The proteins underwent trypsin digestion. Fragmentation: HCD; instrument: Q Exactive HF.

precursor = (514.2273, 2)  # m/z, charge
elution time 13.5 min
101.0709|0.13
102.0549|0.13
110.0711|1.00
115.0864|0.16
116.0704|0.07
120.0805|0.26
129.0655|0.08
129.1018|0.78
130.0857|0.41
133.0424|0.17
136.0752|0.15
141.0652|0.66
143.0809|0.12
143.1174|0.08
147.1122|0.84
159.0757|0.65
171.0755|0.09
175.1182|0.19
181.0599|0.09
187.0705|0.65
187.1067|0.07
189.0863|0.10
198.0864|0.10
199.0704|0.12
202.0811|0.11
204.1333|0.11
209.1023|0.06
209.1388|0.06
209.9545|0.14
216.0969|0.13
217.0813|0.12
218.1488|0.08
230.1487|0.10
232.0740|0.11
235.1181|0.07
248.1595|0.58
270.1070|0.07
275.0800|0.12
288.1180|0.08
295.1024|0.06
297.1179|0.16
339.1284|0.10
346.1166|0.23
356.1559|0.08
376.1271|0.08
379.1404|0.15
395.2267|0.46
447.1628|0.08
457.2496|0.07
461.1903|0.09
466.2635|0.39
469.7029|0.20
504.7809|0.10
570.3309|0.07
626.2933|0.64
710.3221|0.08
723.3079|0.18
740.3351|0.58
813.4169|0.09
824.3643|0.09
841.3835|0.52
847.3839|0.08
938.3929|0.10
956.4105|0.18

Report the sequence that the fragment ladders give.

Precursor m/z = 514.2273, charge = 2+, neutral mass = 1026.440 Da.

For the y series, read from the C-terminus and start from water plus a proton (19.018):
y1 147.1122: +128.0944 = K
y2 248.1595: +101.0473 = T
y3 395.2267: +147.0672 = F
y4 466.2635: +71.0368 = A
y5 626.2933: +160.0298 = C(+57.02)
y6 740.3351: +114.0418 = N
y7 841.3835: +101.0484 = T
y8 956.4105: +115.0270 = D
Delta mass, final y ion to intact peptide (MH+): 71.04 = A

b ions, from the N-terminus, starting at a proton (1.007):
b? 187.0705: +186.0632 = possibly W, or A + D, or E + G (order not shown)
b? 288.1180: +101.0475 = T

The match is the peptide ADTNC[+57.0215]AFTK. Its calculated mass is 1026.444 Da.

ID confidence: 99%
Assigned peaks: y1 (147.1122); y1-18 (129.1018); b2 (187.0705); a2 (159.0757); y5 (626.2933); y6 (740.3351); y2 (248.1595); y7 (841.3835); y3 (395.2267); y1-17 (130.0857); y4 (466.2635); imm F (120.0805); NC[+57.0215]A internal (346.1166); y8-18^2 (469.7029); y8 (956.4105); y6-17 (723.3079); imm C(cam) (133.0424); C[+57.0215]AF internal (379.1404); TN internal (216.0969); DT-18 internal (199.0704); DT internal (217.0813); NC[+57.0215] internal (275.0800); C[+57.0215]A internal (232.0740); DT-28 internal (189.0863); y2-18 (230.1487); TN-18 internal (198.0864); y8-18 (938.3929); y7-17 (824.3643); TNC[+57.0215]A internal (447.1628); TNC[+57.0215] internal (376.1271); b3 (288.1180); b3-18 (270.1070)